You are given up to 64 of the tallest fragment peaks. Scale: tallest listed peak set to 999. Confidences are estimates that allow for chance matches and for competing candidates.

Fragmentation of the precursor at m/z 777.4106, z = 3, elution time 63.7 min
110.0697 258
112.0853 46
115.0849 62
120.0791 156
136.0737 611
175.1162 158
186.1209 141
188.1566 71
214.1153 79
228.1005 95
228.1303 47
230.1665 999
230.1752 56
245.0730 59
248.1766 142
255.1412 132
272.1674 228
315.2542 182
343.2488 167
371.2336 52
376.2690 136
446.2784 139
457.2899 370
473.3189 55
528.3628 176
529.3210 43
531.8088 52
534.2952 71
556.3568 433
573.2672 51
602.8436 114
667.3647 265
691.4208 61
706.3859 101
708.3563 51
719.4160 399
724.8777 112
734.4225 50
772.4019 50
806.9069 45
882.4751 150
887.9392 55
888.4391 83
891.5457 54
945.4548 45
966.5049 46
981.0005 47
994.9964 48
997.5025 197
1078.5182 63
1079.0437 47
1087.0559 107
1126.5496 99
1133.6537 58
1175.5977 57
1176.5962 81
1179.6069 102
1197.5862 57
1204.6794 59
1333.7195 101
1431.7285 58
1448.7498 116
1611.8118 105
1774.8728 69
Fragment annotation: [(112.0853, "imm R-NH3"), (136.0737, "imm Y"), (175.1162, "y1"), (186.1209, "y3²⁺"), (214.1153, "int NV"), (230.1665, "tag ion"), (245.0730, "int N[+0.9840]E"), (255.1412, "y2-NH3"), (272.1674, "y2"), (315.2542, "a1"), (343.2488, "b1"), (371.2336, "y3"), (446.2784, "y5²⁺"), (457.2899, "b2"), (528.3628, "a3"), (529.3210, "int GNK[+229.1629]"), (531.8088, "y7²⁺"), (534.2952, "y4"), (556.3568, "b3"), (602.8436, "y9²⁺"), (667.3647, "y10²⁺"), (691.4208, "a4"), (719.4160, "b4"), (724.8777, "y11²⁺"), (882.4751, "b5"), (887.9392, "y13²⁺"), (888.4391, "y13²⁺ 13C"), (891.5457, "y5"), (997.5025, "b6"), (1126.5496, "b7"), (1133.6537, "y8"), (1197.5862, "b8"), (1204.6794, "y9"), (1333.7195, "y10"), (1431.7285, "y11-NH3"), (1448.7498, "y11"), (1611.8118, "y12"), (1774.8728, "y13")]
Best candidate: [+229.1629]-INVYYN[+0.9840]EAAGNK[+229.1629]YVPR (prob. 0.99)
Modifications: a TMT 6/10/11-plex tag on the N-terminus, deamidation on N6 and a TMT 6/10/11-plex tag on K12
Formula: C101[13C]8H166N24[15N]2O30
Intensity explained: 75%
Backbone bonds with an ion: 14 of 15
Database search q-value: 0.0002
Taxon: Mus musculus
Neutral mass: 2329.210 Da
Stretches of unproven order: G10-N11

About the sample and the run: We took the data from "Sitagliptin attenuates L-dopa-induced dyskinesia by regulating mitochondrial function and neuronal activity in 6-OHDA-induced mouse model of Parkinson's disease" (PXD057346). The sample originates from Mus musculus. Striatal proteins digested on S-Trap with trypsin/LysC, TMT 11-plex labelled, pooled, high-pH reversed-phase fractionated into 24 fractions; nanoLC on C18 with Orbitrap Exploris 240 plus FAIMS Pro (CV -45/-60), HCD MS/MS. The sample: run type: fraction series; material: striatum; mixed conditions: vehicle + L-dopa and sitagliptin + L-dopa; fraction: fraction 09. Digested with trypsin. Measured on Orbitrap Exploris 240 (HCD).